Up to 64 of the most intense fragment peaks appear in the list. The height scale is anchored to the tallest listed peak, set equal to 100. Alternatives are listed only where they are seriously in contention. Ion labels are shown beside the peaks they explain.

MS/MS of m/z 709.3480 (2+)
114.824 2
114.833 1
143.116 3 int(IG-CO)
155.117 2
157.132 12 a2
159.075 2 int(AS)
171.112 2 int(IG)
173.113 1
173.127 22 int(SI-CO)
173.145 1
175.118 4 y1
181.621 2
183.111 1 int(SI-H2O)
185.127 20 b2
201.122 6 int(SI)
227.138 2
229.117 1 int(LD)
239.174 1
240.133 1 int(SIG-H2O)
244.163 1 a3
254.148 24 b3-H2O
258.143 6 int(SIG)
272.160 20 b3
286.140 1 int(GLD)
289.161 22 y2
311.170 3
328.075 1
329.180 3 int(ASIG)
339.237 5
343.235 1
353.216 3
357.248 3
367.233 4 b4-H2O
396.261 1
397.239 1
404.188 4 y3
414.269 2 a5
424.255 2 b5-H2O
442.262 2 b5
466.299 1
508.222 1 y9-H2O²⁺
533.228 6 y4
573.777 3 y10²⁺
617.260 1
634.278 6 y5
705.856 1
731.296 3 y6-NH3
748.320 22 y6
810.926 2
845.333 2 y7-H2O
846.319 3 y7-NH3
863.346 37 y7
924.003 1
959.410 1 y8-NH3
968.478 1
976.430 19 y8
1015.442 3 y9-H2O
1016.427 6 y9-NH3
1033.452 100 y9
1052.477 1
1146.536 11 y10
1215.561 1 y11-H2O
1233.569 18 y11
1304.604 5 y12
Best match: LASIGLDNTEDNR
Probability correct: 99%
Elemental formula: C57H96N18O24
Calculated monoisotopic mass: 1416.6845 Da
Error: -2.1 ppm
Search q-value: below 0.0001
Observed mass: 1416.681 Da

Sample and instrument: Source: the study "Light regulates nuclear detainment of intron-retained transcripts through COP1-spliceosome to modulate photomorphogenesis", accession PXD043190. The sample derives from Arabidopsis thaliana. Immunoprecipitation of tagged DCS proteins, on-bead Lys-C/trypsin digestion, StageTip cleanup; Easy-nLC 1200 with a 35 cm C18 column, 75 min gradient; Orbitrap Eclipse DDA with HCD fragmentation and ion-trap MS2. Conditions of this sample: genotype: DCS2 overexpression (YFP tag); treatment: immunoprecipitation bait DCS2 (YFP tag). Peptides were produced with trypsin as the protease. Fragmentation technique: HCD.